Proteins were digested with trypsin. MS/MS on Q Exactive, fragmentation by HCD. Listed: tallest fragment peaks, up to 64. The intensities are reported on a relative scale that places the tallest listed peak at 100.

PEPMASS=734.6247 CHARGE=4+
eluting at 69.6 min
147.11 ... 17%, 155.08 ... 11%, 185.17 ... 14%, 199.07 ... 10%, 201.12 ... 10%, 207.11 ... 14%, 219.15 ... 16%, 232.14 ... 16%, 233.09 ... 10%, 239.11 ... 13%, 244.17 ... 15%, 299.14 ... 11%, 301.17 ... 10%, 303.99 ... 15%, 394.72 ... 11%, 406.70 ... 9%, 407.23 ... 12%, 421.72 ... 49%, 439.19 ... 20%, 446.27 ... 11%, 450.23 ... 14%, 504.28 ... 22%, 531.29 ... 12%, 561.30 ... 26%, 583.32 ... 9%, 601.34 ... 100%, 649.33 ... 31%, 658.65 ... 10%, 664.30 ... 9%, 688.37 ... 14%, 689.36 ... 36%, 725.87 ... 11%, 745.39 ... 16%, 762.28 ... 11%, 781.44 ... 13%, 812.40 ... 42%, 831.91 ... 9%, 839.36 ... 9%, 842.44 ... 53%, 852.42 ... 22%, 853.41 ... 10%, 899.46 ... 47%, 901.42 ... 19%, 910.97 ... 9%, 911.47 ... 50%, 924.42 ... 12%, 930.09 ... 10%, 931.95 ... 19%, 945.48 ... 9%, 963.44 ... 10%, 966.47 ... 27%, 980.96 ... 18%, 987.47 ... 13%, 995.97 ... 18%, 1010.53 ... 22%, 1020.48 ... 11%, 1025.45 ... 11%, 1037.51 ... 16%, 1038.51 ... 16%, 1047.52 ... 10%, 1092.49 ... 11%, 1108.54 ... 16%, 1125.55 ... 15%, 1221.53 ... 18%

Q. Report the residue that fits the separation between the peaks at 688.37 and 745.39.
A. Spacing 57.02 -> glycine (G), residue mass 57.02.

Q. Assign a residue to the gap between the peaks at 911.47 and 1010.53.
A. The match is valine (V): gap 99.06, residue mass 99.07.

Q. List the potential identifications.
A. HTEAPLYVVDKPVLEESEGPGSPPPYK
Probability: 0.99
Competing matches: n/a

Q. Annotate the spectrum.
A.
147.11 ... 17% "y1", 155.08 ... 11% "internal GP", 185.17 ... 14% "?", 199.07 ... 10% "?", 201.12 ... 10% "?", 207.11 ... 14% "?", 219.15 ... 16% "?", 232.14 ... 16% "?", 233.09 ... 10% "?", 239.11 ... 13% "b2", 244.17 ... 15% "?", 299.14 ... 11% "internal GPGS", 301.17 ... 10% "y5^2", 303.99 ... 15% "?", 394.72 ... 11% "?", 406.70 ... 9% "b7^2", 407.23 ... 12% "y3", 421.72 ... 49% "y8^2", 439.19 ... 20% "b4", 446.27 ... 11% "?", 450.23 ... 14% "y9^2", 504.28 ... 22% "y4", 531.29 ... 12% "?", 561.30 ... 26% "?", 583.32 ... 9% "?", 601.34 ... 100% "y5", 649.33 ... 31% "b6", 658.65 ... 10% "?", 664.30 ... 9% "?", 688.37 ... 14% "y6", 689.36 ... 36% "?", 725.87 ... 11% "?", 745.39 ... 16% "y7", 762.28 ... 11% "?", 781.44 ... 13% "?", 812.40 ... 42% "b7", 831.91 ... 9% "?", 839.36 ... 9% "?", 842.44 ... 53% "y8", 852.42 ... 22% "?", 853.41 ... 10% "?", 899.46 ... 47% "y9", 901.42 ... 19% "?", 910.97 ... 9% "b16^2", 911.47 ... 50% "b8", 924.42 ... 12% "?", 930.09 ... 10% "?", 931.95 ... 19% "?", 945.48 ... 9% "b17-18^2", 963.44 ... 10% "?", 966.47 ... 27% "?", 980.96 ... 18% "?", 987.47 ... 13% "?", 995.97 ... 18% "?", 1010.53 ... 22% "b9", 1020.48 ... 11% "?", 1025.45 ... 11% "?", 1037.51 ... 16% "?", 1038.51 ... 16% "b19-18^2", 1047.52 ... 10% "b19^2", 1092.49 ... 11% "?", 1108.54 ... 16% "?", 1125.55 ... 15% "b10", 1221.53 ... 18% "?"
Probable co-eluting peptide: EMEENFSVEAANYQDTIGR, charge 3, m/z 734.99; its peaks: 232.14 y2, 446.27 y4, 561.30 y5, 689.36 y6, 852.42 y7, 966.47 y8, 1037.51 y9, 1108.54 y10